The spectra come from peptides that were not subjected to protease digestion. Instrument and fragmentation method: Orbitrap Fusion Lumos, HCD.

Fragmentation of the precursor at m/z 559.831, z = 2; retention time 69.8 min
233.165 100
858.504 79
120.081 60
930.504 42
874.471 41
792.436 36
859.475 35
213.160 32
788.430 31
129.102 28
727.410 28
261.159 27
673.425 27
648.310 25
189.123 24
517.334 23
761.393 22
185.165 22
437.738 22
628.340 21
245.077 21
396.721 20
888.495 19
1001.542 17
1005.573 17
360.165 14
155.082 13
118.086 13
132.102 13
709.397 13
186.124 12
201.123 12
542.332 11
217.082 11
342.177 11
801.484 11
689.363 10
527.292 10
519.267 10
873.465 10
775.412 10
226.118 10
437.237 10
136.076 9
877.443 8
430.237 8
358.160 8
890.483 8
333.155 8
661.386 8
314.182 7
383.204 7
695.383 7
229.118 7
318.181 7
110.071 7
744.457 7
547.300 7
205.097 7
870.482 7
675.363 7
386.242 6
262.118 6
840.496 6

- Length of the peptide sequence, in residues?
  12 amino acid residues.

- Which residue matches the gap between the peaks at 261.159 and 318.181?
  A residue mass of 57.021, that of glycine (G), matches the observed gap of 57.022.

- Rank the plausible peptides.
  LFGGAGVGKTVL - high

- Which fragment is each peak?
  132.102	y1
517.334	y5
673.425	y7
744.457	y8
801.484	y9
858.504	y10
1005.573	y11
261.159	b2
318.181	b3
888.495	b10
213.160	y2-H2O
840.496	y10-H2O
870.482	b10-H2O
233.165	a2
262.118	int FGG
333.155	int FGGA
386.242	int VGKT
120.081	immonium F

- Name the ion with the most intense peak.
  m/z: 233.165 | Ion: a2 | Description: the first 2 residues (LF), charge 1+, minus CO